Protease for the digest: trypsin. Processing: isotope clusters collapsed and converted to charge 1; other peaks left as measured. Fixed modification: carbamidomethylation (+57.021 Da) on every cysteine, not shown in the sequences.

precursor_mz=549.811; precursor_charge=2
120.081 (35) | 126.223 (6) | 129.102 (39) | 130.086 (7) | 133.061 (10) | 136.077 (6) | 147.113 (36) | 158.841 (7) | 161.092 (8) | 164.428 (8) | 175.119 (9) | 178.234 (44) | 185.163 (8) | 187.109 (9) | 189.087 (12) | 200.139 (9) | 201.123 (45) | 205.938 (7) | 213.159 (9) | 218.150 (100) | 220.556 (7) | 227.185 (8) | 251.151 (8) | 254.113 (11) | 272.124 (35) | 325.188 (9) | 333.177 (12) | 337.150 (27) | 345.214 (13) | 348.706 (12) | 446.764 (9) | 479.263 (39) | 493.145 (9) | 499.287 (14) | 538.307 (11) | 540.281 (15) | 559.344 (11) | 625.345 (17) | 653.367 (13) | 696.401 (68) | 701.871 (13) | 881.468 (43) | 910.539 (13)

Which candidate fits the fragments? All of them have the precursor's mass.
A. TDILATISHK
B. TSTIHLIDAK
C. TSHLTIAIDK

Final answer: B, TSTIHLIDAK.

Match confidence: 99%
What each peak is: 218.15 (y2); 696.40 (y6); 201.12 (y2-NH3); 881.47 (b8); 479.26 (HLID internal); 129.10 (y1-H2O); 147.11 (y1); 272.12 (b3-H2O); 540.28 (b5); 499.29 (y9^2+); 910.54 (y8); 653.37 (b6); 189.09 (b2); 333.18 (y3); 348.71 (y6^2+); 559.34 (y5); 446.76 (y8-H2O^2+); 200.14 (y2-H2O); 161.09 (a2); 251.15 (IH internal); 130.09 (y1-NH3)